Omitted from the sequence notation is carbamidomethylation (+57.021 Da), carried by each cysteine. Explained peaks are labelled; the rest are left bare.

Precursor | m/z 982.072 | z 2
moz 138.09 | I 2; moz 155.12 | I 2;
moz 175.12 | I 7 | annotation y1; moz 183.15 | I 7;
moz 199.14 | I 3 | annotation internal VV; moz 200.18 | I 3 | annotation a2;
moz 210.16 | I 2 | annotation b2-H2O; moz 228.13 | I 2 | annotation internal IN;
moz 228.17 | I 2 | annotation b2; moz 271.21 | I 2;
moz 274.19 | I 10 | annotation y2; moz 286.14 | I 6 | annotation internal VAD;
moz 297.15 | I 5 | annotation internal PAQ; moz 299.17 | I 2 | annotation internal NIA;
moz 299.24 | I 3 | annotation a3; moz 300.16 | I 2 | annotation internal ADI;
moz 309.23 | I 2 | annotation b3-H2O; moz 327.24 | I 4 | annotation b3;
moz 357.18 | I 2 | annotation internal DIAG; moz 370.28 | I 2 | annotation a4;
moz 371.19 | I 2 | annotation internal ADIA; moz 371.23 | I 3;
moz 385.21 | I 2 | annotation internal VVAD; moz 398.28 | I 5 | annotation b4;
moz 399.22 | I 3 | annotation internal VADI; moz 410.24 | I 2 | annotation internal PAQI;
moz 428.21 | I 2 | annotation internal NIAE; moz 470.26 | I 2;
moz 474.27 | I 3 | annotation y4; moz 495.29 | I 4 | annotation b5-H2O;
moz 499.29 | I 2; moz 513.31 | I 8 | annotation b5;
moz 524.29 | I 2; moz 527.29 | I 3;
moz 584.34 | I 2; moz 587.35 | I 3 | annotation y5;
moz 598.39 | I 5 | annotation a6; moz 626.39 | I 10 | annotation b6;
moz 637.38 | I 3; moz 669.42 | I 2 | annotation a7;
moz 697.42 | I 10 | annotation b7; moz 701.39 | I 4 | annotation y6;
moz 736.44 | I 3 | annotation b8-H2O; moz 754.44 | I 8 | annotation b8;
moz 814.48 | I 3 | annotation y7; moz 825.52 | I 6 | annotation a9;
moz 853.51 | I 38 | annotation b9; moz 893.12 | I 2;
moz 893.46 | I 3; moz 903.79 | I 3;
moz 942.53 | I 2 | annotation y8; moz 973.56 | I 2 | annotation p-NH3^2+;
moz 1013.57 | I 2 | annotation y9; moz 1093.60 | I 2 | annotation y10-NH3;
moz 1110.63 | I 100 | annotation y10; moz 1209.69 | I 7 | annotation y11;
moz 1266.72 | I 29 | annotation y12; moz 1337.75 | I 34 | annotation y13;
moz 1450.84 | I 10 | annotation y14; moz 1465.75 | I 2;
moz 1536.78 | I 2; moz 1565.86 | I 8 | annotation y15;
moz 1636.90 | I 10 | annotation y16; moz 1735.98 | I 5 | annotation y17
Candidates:
#1 KVVADIAGVPAQINIAEVR: secure
Elemental formula: C87H151N25O26
Theoretical neutral mass: 1962.1262 Da
Intensity explained: 90%
Order not fixed by the main ion series: K1-V2, A16-E17

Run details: Sample details: method: data-dependent acquisition. Cleaved with trypsin. Ions fragmented via HCD.